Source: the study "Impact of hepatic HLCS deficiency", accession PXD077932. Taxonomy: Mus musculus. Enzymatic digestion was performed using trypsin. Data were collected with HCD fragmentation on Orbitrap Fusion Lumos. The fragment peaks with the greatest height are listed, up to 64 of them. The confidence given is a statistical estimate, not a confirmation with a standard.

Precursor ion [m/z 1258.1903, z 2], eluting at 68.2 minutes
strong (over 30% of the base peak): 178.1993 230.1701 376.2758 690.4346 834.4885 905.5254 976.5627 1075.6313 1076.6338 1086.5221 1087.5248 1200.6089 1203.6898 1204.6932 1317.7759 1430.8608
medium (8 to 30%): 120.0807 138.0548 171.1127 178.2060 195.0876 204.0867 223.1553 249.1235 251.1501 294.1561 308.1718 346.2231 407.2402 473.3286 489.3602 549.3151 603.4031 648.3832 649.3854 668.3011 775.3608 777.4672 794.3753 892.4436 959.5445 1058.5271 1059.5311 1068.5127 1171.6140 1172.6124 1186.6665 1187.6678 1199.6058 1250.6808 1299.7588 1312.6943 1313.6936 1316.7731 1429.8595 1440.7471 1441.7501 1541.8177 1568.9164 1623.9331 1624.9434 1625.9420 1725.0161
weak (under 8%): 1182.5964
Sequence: VAFTGSTEVGHLIQVAAGSSNLK[TMT6plex], 0.99
Modified residues: a TMT 6/10/11-plex tag on K23
Error: +0.6 ppm
Bond coverage: 14 of 22
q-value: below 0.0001
Protein match: Aldehyde dehydrogenase, mitochondrial (Aldh2, P47738)
Measured neutral mass: 2514.366 Da
Residues whose order the peaks leave open: V1-A2, F3-V9, G10-H11
Peak assignments: immonium F at 120.08, b2 at 171.11, int GH at 195.09, int HL-CO at 223.16, intact tag at 230.17, int FT at 249.12, int HL at 251.15, int VGH at 294.16, int GHL at 308.17, y1 at 376.28, int VGHL at 407.24, y2 at 489.36, y3 at 603.40, y4 at 690.43, b8-H2O at 775.36, y5 at 777.47, y6 at 834.49, b9 at 892.44, y7 at 905.53, y8-NH3 at 959.54, y8 at 976.56, a11 at 1058.53, b11-H2O at 1068.51, y9 at 1075.63, y9 isotope at 1076.63, b11 at 1086.52, b11 isotope at 1087.52, a12 at 1171.61, y10-NH3 at 1186.67, y10-NH3 isotope at 1187.67, b12 at 1199.61, y10 at 1203.69, y10 isotope at 1204.69, y11-NH3 at 1299.76, b13 at 1312.69, b13 isotope at 1313.69, y11 at 1316.77, y12 at 1429.86, b14 at 1440.75, b14 isotope at 1441.75, y14 at 1623.93